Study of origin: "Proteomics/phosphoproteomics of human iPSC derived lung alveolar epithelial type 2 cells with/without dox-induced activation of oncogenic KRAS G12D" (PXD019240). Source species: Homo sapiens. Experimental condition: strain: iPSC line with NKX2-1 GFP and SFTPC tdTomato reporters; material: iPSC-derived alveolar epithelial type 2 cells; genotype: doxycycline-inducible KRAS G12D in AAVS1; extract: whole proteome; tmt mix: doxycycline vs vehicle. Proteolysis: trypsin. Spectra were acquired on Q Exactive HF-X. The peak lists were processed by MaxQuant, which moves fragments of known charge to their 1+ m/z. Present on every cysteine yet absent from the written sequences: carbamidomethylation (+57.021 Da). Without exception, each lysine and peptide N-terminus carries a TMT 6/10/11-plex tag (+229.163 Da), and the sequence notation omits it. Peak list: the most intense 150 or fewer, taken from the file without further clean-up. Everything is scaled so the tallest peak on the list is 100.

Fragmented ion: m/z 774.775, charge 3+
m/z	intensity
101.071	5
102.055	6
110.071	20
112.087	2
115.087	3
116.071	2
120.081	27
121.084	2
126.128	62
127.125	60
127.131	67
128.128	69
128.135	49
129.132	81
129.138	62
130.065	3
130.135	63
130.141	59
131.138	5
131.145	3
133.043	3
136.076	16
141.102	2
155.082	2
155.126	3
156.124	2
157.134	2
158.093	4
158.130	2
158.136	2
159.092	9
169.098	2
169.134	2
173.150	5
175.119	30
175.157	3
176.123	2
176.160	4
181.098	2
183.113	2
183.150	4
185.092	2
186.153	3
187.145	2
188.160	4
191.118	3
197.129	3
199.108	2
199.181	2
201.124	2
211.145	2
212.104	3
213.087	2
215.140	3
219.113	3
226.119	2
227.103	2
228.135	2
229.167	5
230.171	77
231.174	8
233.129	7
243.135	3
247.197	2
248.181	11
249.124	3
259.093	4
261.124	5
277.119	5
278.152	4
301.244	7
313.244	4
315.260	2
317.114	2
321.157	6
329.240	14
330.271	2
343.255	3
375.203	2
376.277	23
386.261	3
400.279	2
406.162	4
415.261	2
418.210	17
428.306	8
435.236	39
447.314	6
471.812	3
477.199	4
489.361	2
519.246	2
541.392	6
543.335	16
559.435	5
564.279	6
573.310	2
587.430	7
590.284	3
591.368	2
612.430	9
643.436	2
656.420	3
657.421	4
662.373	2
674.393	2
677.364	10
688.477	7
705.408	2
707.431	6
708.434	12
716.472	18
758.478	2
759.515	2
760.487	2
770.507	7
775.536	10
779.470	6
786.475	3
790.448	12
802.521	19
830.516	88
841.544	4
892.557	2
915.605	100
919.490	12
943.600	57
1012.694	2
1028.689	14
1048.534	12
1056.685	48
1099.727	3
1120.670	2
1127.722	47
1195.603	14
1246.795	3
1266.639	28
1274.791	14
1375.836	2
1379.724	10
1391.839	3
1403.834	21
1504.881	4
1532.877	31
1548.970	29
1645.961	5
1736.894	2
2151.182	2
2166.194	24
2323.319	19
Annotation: 175.119 [y(1)], 435.236 [y(3)], 564.279 [y(4)], 677.364 [y(5)], 790.448 [y(6)], 919.490 [y(7)], 1048.534 [y(8)], 1195.603 [y(9)], 1266.639 [y(10)], 1379.724 [y(11)], 587.430 [b(1)], 716.472 [b(2)], 830.516 [b(3)], 943.600 [b(4)], 1056.685 [b(5)], 1127.722 [b(6)], 1274.791 [b(7)], 1403.834 [b(8)], 1532.877 [b(9)], 1645.961 [b(10)], 158.093 [y(1)-NH3], 321.157 [y(2)-NH3], 418.210 [y(3)-NH3], 559.435 [a(1)], 688.477 [a(2)], 802.521 [a(3)], 915.605 [a(4)], 1028.689 [a(5)], 1099.727 [a(6)], 1246.795 [a(7)], 1375.836 [a(8)], 1504.881 [a(9)], 191.118 [AF-CO internal], 199.108 [EP-CO internal], 215.140 [EI-CO internal], 219.113 [AF internal], 227.103 [EP internal], 228.135 [NI internal], 233.129 [PY-CO internal], 243.135 [EI internal], 249.124 [FE-CO internal], 259.093 [EE internal], 261.124 [PY internal], 277.119 [FE internal], 406.162 [FEE internal], 477.199 [AFEE internal], 519.246 [FEEI internal], 102.055 [E immonium], 112.087 [R-NH3 immonium], 120.081 [F immonium], 136.076 [Y immonium], 230.171 [tag ion], 126.128 [reporter], 127.125 [reporter], 127.131 [reporter], 128.128 [reporter], 128.135 [reporter], 129.132 [reporter], 129.138 [reporter], 130.135 [reporter], 130.141 [reporter], 131.138 [reporter], 131.145 [reporter], 121.084 [F immonium M+1], 176.123 [y(1) M+1], 231.174 [tag ion M+1]
Top candidate: KENIIAFEEIIEPYR (prob. 0.99)
Molecular formula: C102[13C]8H174N22[15N]2O30
Monoisotopic mass: 2321.3037 Da
Cleavages seen: 13 of 14
Protein: Solute carrier family 12 member 2 (SLC12A2, P55011)
Position in protein: 1098-1112
Precursor neutral mass: 2321.303 Da
Residues the ladder does not order: P13-Y14